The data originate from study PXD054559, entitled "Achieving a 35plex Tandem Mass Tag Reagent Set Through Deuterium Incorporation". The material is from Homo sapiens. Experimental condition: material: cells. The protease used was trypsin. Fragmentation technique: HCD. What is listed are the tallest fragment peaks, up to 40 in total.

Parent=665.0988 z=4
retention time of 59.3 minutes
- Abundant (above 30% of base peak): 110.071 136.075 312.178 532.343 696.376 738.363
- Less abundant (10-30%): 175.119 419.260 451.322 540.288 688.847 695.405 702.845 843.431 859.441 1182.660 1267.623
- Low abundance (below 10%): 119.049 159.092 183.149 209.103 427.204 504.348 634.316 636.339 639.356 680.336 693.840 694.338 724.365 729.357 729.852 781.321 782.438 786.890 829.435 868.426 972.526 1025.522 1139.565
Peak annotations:
ion	m/z
y1 +R	175.119
y2 +H	312.178
y3 +D	427.204
y4 +L	540.288
y5 +V	639.356
y6 +G	696.376
y7 +Y	859.441
y8 +L	972.526
y10 +PL	1182.660
b1 +(+304.21)-N	419.260
b2 +L	532.343
b3 +Y	695.405
b4 +S	782.438
b6 +QD	1025.522
b7 +N	1139.565
b8 +Q	1267.623
b9++ +H	702.845
b10++ +A	738.363
b11++ +P	786.890
b12++ +L	843.431
b9-H2O++	693.840
b9-NH3++	694.338
b10-H2O++	729.357
b10-NH3++	729.852
a2	504.348
int HA	209.103
H immonium	110.071
Y immonium	136.075
Likeliest peptide: (+304.21)-NLYSQDNQHAPLLYGVLDHR (confidence 99%)
Molecular formula: C112[13C]7H182N32[15N]2O35
Theoretical neutral mass: 2656.3682 Da
Mass error: -0.8 ppm
Explained intensity: 88%
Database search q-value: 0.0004
Organism: Homo sapiens
Stretches of unproven order: Q5-D6